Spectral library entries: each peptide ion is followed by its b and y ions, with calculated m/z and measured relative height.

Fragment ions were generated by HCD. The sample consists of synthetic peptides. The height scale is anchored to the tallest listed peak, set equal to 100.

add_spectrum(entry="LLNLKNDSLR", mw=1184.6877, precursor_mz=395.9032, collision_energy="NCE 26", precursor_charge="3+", m_z=[175.119, 227.175, 288.203, 341.218, 366.704, 375.235, 423.246, 480.267, 490.262, 536.809, 604.305, 732.400, 845.484], y=[7, 14, 2, 6, 20, 18, 22, 100, 10, 90, 51, 40, 9], assignment=["y1", "b2", "y2", "b3", "y6++", "y3", "y7++", "y8++", "y4", "y9++", "y5", "y6", "y7"])

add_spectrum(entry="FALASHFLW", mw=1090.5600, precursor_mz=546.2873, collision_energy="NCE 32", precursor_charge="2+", m_z=[205.097, 219.113, 314.166, 318.181, 332.197, 602.309, 627.325, 689.341, 760.378, 774.393, 873.462, 887.477, 944.499], y=[46, 100, 5, 7, 13, 15, 40, 17, 29, 37, 47, 14, 23], assignment=["y1", "b2", "b6++", "y2", "b3", "y4", "b6", "y5", "y6", "b7", "y7", "b8", "y8"])

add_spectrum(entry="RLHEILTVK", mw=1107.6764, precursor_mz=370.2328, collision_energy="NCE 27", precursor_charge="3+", m_z=[147.113, 204.129, 246.181, 268.651, 270.192, 325.193, 347.229, 381.735, 407.251, 432.259, 460.313, 536.294, 573.397, 649.378, 702.440, 762.462, 863.510], y=[91, 45, 36, 91, 27, 64, 36, 45, 100, 36, 73, 91, 45, 45, 27, 27, 27], assignment=["y1", "b3++", "y2", "b4++", "b2", "b5++", "y3", "b6++", "b3", "b7++", "y4", "b4", "y5", "b5", "y6", "b6", "b7"])

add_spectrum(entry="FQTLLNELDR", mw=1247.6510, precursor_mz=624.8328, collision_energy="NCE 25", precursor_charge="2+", m_z=[175.119, 276.134, 290.146, 377.182, 403.230, 487.269, 490.266, 532.273, 551.299, 603.350, 646.315, 759.400, 872.484, 973.531, 1101.590], y=[5, 57, 4, 16, 5, 1, 4, 6, 4, 3, 29, 36, 26, 100, 1], assignment=["y1", "b2", "y2", "b3", "y3", "y8++", "b4", "y4", "y9++", "b5", "y5", "y6", "y7", "y8", "y9"])

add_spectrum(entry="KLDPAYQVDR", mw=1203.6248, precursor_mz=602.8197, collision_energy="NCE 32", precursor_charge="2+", m_z=[175.119, 242.186, 290.146, 357.213, 389.214, 424.717, 482.230, 517.273, 680.336, 751.373, 848.426, 963.453, 1030.520, 1076.537], y=[14, 6, 1, 33, 2, 6, 3, 4, 7, 5, 100, 32, 3, 15], assignment=["y1", "b2", "y2", "b3", "y3", "y7++", "y8++", "y4", "y5", "y6", "y7", "y8", "b9", "y9"])

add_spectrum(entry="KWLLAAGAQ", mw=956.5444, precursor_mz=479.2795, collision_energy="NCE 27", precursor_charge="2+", m_z=[147.076, 218.114, 275.135, 315.182, 342.216, 346.172, 370.726, 406.245, 417.209, 428.266, 530.293, 541.350, 612.387, 643.377, 683.424, 740.445, 811.482], y=[100, 19, 14, 3, 4, 15, 6, 2, 13, 9, 6, 12, 15, 1, 16, 26, 45], assignment=["y1", "y2", "y3", "b2", "b6++", "y4", "b7++", "b8++", "y5", "b3", "y6", "b4", "b5", "y7", "b6", "b7", "b8"])

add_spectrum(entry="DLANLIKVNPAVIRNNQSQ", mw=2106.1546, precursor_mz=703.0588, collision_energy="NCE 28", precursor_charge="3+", m_z=[147.076, 229.118, 234.108, 300.155, 362.167, 414.198, 491.290, 527.282, 539.816, 563.802, 575.335, 590.253, 624.869, 640.366, 670.357, 734.405, 746.354, 759.462, 768.461, 790.947, 816.483, 847.489, 859.438, 867.530, 873.505, 904.510, 937.534, 940.029, 958.506, 981.050, 981.573, 1029.544, 1126.596, 1149.663, 1240.639, 1248.731, 1339.708], y=[100, 64, 62, 22, 4, 20, 16, 34, 14, 14, 16, 4, 4, 18, 2, 12, 28, 20, 4, 22, 6, 14, 44, 18, 18, 32, 46, 30, 56, 46, 66, 6, 16, 6, 6, 2, 2], assignment=["y1", "b2", "y2", "b3", "y3", "b4", "b9++", "b5", "b10++", "y10++", "b11++", "y5", "b12++", "b6", "y12++", "y13++", "y6", "b14++", "b7", "y14++", "b15++", "y15++", "y7", "b8", "b16++", "y16++", "b17++", "y17++", "y8", "b18++", "b9", "y9", "y10", "b11", "y11", "b12", "y12"])

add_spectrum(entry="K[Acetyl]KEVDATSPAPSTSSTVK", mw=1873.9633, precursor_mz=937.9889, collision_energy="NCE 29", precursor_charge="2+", m_z=[147.113, 246.181, 299.208, 347.229, 428.250, 434.261, 521.293, 527.319, 622.341, 642.346, 709.373, 713.383, 806.425, 814.430, 852.936, 877.463, 901.463, 974.515, 1061.547, 1069.552, 1162.595, 1233.632, 1348.659, 1447.728, 1576.770, 1629.797], y=[9, 9, 76, 7, 54, 10, 14, 33, 9, 40, 3, 22, 75, 24, 8, 9, 34, 100, 51, 29, 37, 38, 42, 18, 22, 3], assignment=["y1", "y2", "b2", "y3", "b3", "y4", "y5", "b4", "y6", "b5", "y7", "b6", "y8", "b7", "y17++", "y9", "b8", "y10", "y11", "b10", "y12", "y13", "y14", "y15", "y16", "b16"])

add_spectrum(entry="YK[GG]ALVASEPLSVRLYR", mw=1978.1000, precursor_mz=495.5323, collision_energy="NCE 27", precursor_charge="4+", m_z=[136.074, 175.119, 335.206, 345.203, 380.721, 397.238, 406.208, 424.237, 453.780, 477.246, 502.306, 566.827, 590.330, 610.343, 645.862, 686.877, 689.398, 695.396, 760.435, 847.467], y=[3, 2, 13, 1, 2, 5, 2, 1, 2, 3, 100, 13, 23, 70, 53, 2, 22, 6, 7, 4], assignment=["imm(Y)", "y1", "y8+++", "b5++", "b6++", "y6++", "b2", "b7++", "y7++", "b3", "y8++", "y9++", "b4", "y10++", "y11++", "b12++", "b5", "y12++", "b6", "b7"])

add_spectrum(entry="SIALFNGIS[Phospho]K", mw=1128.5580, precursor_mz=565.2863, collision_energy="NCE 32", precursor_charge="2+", m_z=[147.113, 201.123, 272.160, 314.111, 385.245, 484.217, 598.260, 745.328, 858.412, 929.449, 983.460], y=[30, 100, 37, 7, 4, 4, 10, 22, 13, 31, 6], assignment=["y1", "b2", "b3", "y2", "b4", "y4", "y5", "y6", "y7", "y8", "b9"])

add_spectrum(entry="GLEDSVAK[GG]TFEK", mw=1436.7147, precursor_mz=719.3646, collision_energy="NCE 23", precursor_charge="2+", m_z=[147.113, 171.113, 276.155, 300.155, 415.182, 423.224, 502.214, 524.271, 569.791, 601.283, 672.320, 690.854, 766.409, 837.446, 914.458, 936.515, 1015.505, 1023.547, 1138.574, 1162.574, 1267.616, 1291.616], y=[15, 23, 10, 8, 16, 11, 14, 37, 12, 21, 10, 16, 32, 100, 26, 31, 7, 33, 39, 5, 17, 15], assignment=["y1", "b2", "y2", "b3", "b4", "y3", "b5", "y4", "y9++", "b6", "b7", "y11++", "y5", "y6", "b8", "y7", "b9", "y8", "y9", "b10", "y10", "b11"])

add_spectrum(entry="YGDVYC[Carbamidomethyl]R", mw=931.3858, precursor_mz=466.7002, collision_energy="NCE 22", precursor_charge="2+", m_z=[175.119, 221.092, 335.150, 336.119, 356.658, 435.187, 498.213, 597.281, 712.308, 769.330], y=[6, 46, 16, 55, 2, 15, 100, 37, 72, 95], assignment=["y1", "b2", "y2", "b3", "y5++", "b4", "y3", "y4", "y5", "y6"])